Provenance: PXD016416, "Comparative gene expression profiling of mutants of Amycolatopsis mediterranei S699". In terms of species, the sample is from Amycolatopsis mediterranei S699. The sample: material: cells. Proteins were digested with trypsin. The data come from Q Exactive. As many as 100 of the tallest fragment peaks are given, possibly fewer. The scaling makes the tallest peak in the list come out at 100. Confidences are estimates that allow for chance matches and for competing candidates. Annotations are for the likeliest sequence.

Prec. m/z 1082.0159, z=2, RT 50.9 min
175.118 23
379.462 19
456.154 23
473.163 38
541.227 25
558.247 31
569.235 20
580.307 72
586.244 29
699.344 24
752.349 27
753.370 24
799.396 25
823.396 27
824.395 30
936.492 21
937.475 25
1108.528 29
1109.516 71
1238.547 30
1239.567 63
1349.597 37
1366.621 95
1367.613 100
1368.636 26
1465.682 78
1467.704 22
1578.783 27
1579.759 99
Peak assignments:
175.118  y1+ +R
580.307  y4+ +YLE
752.349  y6+ +GD
823.396  y7+ +A
936.492  y8+ +I
1108.528  y10+ +GD
473.163  b6+
586.244  b7+ +I
699.344  b8+ +L
Top hit: AGGGDDILVQEGDIAGDYLER (confidence 90%)
PTMs: none
Molecular formula: C91H143N25O36
Calculated monoisotopic mass: 2162.0128 Da
Mass error: +2.1 ppm
Share of listed intensity explained: 25%
Cleavages seen: 9 of 20
Protein's organism: Amycolatopsis mediterranei
Residues the ladder does not order: A1-D6, V9-E11, G12-D13, G16-D17, Y18-E20